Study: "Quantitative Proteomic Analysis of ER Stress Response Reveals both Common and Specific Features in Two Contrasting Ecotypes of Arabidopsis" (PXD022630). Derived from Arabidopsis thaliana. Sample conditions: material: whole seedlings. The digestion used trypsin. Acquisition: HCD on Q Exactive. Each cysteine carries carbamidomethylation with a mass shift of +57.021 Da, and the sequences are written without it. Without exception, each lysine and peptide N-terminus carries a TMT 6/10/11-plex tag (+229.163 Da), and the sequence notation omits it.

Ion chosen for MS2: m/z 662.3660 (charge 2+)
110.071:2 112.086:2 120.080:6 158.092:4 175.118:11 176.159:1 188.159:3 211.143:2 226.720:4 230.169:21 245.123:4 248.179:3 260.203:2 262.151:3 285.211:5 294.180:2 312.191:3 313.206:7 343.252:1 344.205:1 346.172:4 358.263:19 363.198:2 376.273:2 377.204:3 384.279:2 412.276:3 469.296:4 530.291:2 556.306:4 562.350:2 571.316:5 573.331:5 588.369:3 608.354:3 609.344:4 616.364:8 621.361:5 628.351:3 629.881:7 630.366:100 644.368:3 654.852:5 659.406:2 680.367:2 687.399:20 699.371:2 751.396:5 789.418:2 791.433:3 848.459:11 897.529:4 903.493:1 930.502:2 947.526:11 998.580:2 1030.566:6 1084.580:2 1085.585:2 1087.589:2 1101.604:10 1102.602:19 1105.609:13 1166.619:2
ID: M[Oxidation]VGFAPLTSR - high, 99%
Modified residues: oxidation on M1
Explained intensity: 60%
Bond coverage: 8 of 9
Observed mass: 1322.717 Da
Peptide ends: one end was not made by the enzyme
Residues the ladder does not order: V2-G3
Peaks accounted for:
110.071 2 none
112.086 2 imm R-17
120.080 6 imm F
158.092 4 y1-17
175.118 11 y1
176.159 1 none
188.159 3 none
211.143 2 none
226.720 4 none
230.169 21 intact tag
245.123 4 y2-17
248.179 3 none
260.203 2 none
262.151 3 y2
285.211 5 none
294.180 2 none
312.191 3 none
313.206 7 none
343.252 1 none
344.205 1 none
346.172 4 y3-17
358.263 19 none
363.198 2 y3
376.273 2 none
377.204 3 b1
384.279 2 none
412.276 3 b2-64
469.296 4 b3-64
530.291 2 none
556.306 4 y5-17
562.350 2 none
571.316 5 none
573.331 5 y5
588.369 3 none
608.354 3 none
609.344 4 none
616.364 8 b4-64
621.361 5 none
628.351 3 none
629.881 7 none
630.366 100 parent-64^2+
644.368 3 y6
654.852 5 none
659.406 2 none
680.367 2 b4
687.399 20 b5-64
699.371 2 none
751.396 5 b5
789.418 2 none
791.433 3 y7
848.459 11 b6
897.529 4 b7-64
903.493 1 none
930.502 2 y9-17
947.526 11 y9
998.580 2 b8-64
1030.566 6 none
1084.580 2 none
1085.585 2 none
1087.589 2 none
1101.604 10 none
1102.602 19 none
1105.609 13 none
1166.619 2 none